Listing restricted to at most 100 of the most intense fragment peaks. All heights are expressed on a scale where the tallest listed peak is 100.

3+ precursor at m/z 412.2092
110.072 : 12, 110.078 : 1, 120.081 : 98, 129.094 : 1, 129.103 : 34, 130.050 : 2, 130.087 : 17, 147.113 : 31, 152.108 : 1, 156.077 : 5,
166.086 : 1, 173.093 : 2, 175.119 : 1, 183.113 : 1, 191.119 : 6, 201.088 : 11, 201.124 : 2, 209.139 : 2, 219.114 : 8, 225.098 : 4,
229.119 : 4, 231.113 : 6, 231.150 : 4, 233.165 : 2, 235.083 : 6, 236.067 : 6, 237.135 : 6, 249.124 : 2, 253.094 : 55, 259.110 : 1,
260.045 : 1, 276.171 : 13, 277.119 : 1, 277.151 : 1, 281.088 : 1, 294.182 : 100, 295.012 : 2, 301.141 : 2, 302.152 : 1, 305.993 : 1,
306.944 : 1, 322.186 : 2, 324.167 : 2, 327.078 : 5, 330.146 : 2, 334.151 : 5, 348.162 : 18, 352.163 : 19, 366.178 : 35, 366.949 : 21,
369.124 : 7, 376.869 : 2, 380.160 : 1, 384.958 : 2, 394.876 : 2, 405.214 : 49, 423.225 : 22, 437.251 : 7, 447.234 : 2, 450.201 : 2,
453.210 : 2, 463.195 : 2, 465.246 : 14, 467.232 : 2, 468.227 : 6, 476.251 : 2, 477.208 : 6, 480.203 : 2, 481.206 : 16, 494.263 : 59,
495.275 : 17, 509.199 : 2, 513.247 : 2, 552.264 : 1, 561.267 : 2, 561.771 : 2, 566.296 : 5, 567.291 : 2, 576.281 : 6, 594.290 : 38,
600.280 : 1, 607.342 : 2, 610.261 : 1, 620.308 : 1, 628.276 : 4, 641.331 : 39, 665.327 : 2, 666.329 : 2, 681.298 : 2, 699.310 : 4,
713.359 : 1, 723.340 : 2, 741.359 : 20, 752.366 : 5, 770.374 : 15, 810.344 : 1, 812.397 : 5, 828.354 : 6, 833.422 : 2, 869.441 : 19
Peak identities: y1 +K (147.113) | y2 +F (294.182) | y3 +E (423.225) | y4 +A (494.263) | y5 +F (641.331) | y6 +Q[Deamidated] (770.374) | y7 +V (869.441) | y9^2+ +DH (561.267) | b2 +LD (229.119) | b3 +H (366.178) | b4 +V (465.246) | b5 +Q[Deamidated] (594.290) | b6 +F (741.359) | b7 +A (812.397) | y1-18 (129.103) | y1-17 (130.087) | y2-18 (276.171) | y3-18 (405.214) | y4-18 (476.251) | y6-18 (752.366) | y9-18^2+ (552.264) | b4-18 (447.234) | b5-18 (576.281) | a2 (201.124) | a4 (437.251) | a5 (566.296) | a6 (713.359) | int(AE-28) (173.093) | int(FA-28) (191.119) | int(AE) (201.088) | int(HV-28) (209.139) | int(FA) (219.114) | int(DH-28) (225.098) | int(HV) (237.135) | int(Q[Deamidated]F-28) (249.124) | int(DH) (253.094) | int(Q[Deamidated]F) (277.119) | int(DHV) (352.163) | int(DHVQ[Deamidated]) (481.206) | int(HVQ[Deamidated]F) (513.247) | imm(H) (110.072) | imm(F) (120.081) | y9^2+ 13C (561.771)
Possible sequences: {"LDHVQ[Deamidated]FAEFK": "firm"}
PTMs: deamidation on Q5
Molecular formula: C58H83N13O17
Explained intensity: 80%
Backbone bonds with an ion: 9 of 9
Source protein: Lysine-specific demethylase RSBN1L (RSBN1L, Q6PCB5)
Location: 790-799
Neutral mass: 1233.606 Da

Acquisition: Sample: Homo sapiens. The proteins were cleaved with trypsin. The fragments were produced by HCD.